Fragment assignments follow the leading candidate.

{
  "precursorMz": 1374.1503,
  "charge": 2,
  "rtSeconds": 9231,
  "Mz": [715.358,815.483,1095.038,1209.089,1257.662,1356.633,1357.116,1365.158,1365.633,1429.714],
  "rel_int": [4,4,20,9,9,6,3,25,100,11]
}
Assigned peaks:
ion	m/z
y7	815.483
y12	1257.662
y14 +GD	1429.714
y14^2+	715.358
y22^2+	1095.038
y24^2+ +LD	1209.089
prec-NH3^2+	1365.633
Leading candidate: QSDLDAFGAVAQDGDQAGADRLVSQGR (0.60)
Measured neutral mass: 2746.286 Da

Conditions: The sample was prepared from Pseudomonas putida KT2440. Conditions of this sample: strain: PaW85 (KT2440 isogenic); material: whole cells; genotype: rluA deletion; medium: M9 glucose + casamino acids; time: mid-log phase. Digestion protease: trypsin. These spectra were measured on LTQ Orbitrap XL.